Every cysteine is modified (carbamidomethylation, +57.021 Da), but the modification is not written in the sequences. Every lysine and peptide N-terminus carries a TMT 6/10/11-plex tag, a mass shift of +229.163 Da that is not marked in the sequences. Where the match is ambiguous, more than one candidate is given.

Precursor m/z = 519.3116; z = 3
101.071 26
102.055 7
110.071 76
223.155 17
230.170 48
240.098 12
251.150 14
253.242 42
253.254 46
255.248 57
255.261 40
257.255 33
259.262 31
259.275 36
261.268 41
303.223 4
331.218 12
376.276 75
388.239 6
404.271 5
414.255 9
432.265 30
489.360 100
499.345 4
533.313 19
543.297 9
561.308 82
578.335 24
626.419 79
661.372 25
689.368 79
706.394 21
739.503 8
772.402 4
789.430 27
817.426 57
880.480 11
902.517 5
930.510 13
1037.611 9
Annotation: y1 +K (376.276); y2 +L (489.360); y3 +H (626.419); y4 +I (739.503); b1 +T (331.218); b2 +T (432.265); b3 +E (561.308); b4 +Q (689.368); b5 +Q (817.426); b6 +I (930.510); b2-18 (414.255); b3-18 (543.297); a1 (303.223); a2 (404.271); a3 (533.313); a4 (661.372); a5 (789.430); a6 (902.517); int. IH-28 (223.155); int. IH (251.150); imm Q (101.071); imm E (102.055); imm H (110.071); intact tag (230.170)
Sequence: TTEQQIHLK, 99%
Precursor mass error: -0.4 ppm | Bond coverage: 8 of 8 | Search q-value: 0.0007 | Measured neutral mass: 1554.913 Da | Order not fixed by the main ion series: none

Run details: The sample was prepared from Mytilus galloprovincialis. The sample: material: oocytes; multiplexed conditions: seawater control, DMSO 1.5 M, ethylene glycol 1.5 M, each cryoprotectant with flash freezing or monitored slow freezing; fraction: 5. Protein cleavage by trypsin. Spectrometer: LTQ Orbitrap Elite.